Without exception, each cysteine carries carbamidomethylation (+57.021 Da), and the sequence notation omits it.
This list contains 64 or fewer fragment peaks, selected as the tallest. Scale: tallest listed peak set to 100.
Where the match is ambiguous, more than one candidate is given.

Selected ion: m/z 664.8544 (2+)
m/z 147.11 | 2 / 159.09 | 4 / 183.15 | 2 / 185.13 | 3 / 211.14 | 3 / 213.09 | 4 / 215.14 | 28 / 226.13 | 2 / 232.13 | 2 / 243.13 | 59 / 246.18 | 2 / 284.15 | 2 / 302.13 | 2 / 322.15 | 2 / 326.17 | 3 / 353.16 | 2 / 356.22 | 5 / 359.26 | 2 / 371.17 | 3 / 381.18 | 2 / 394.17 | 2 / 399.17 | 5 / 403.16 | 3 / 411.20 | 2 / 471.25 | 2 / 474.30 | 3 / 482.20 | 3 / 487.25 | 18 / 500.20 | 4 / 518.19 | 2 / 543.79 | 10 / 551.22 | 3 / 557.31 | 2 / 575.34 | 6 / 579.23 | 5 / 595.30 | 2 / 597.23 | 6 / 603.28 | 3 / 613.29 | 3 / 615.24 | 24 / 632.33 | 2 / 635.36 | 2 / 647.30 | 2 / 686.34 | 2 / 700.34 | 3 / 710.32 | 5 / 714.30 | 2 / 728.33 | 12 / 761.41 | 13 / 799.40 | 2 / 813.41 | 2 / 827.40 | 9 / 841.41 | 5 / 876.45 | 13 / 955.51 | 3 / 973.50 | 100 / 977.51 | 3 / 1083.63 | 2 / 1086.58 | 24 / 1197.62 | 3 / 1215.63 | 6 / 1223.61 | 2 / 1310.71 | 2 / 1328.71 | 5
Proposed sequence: IELPDWTDIVK 0.99
Chemical formula: C62H97N13O19; Calculated monoisotopic mass: 1327.7024 Da; Error: -6.1 ppm; Bonds covered: 8 of 10; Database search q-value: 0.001
Peak assignments: 213.09 -> int(PD); 215.14 -> a(2); 243.13 -> b(2); 326.17 -> int(LPD); 356.22 -> b(3); 359.26 -> y(3); 399.17 -> int(PDW); 403.16 -> int(DWT); 474.30 -> y(4); 487.25 -> y(8)^2; 543.79 -> y(9)^2; 575.34 -> y(5); 615.24 -> int(PDWTD); 728.33 -> int(PDWTDI); 761.41 -> y(6); 876.45 -> y(7); 973.50 -> y(8); 1086.58 -> y(9); 1197.62 -> y(10)-H2O; 1215.63 -> y(10); 1328.71 -> p

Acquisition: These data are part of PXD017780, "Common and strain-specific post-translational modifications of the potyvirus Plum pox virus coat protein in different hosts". Sample conditions: material: purified virions; extract: phosphopeptide enrichment (IMAC). Enzyme used for proteolysis: trypsin. The measurements were made on TripleTOF 5600.